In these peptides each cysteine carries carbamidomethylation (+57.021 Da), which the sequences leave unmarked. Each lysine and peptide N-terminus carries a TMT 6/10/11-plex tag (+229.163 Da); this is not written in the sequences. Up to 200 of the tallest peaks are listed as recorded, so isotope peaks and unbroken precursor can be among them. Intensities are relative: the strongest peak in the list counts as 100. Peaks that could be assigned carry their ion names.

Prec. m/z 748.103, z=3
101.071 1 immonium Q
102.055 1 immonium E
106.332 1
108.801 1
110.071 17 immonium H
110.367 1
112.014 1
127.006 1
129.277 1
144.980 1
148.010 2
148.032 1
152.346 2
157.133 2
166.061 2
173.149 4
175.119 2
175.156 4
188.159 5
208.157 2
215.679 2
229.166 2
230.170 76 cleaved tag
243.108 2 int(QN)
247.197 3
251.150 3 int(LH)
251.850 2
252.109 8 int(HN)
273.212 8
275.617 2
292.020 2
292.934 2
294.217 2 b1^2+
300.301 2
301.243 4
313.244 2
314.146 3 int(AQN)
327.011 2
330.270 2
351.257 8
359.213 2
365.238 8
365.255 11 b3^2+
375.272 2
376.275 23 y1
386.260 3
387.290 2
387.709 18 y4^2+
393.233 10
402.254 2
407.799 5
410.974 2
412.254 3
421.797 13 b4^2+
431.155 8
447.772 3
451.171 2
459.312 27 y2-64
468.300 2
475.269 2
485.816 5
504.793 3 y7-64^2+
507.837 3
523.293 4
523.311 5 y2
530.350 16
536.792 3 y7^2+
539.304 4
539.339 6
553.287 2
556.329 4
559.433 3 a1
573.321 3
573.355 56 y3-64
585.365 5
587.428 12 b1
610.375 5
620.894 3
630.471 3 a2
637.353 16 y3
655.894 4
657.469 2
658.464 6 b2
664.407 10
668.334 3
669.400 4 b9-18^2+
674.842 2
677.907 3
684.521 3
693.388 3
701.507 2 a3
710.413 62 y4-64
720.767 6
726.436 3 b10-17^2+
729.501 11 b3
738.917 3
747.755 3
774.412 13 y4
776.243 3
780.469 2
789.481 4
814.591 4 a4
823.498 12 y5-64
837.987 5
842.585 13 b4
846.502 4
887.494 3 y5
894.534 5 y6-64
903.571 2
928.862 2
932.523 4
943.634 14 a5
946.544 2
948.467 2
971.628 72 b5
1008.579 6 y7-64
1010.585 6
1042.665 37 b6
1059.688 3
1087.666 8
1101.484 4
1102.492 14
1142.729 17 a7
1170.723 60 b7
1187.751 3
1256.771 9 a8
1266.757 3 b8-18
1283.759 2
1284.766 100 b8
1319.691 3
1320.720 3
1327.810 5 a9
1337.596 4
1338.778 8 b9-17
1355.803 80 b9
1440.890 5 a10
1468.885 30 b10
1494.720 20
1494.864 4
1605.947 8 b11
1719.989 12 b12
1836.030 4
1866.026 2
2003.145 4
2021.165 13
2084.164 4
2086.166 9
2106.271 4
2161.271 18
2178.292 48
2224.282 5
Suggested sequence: KAALEAQNALHNM(ox)K (almost certain)
Mods: oxidation on M13; Elemental formula: C89[13C]12H171N24[15N]3O27S; Calculated monoisotopic mass: 2241.2872 Da; Bonds covered: 13 of 13; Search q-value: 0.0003; Taxon: Mus musculus; Observed mass: 2241.287 Da; Stretches of unproven order: none

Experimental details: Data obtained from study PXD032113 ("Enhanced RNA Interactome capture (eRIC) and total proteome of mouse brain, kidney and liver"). Origin (species): Mus musculus. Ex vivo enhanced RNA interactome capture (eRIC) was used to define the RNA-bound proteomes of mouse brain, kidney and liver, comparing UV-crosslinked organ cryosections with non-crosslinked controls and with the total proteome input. Sample conditions: strain: C57BL/6J; genotype: wild type. Proteins were proteolysed with trypsin. Instrument = Orbitrap Fusion Lumos.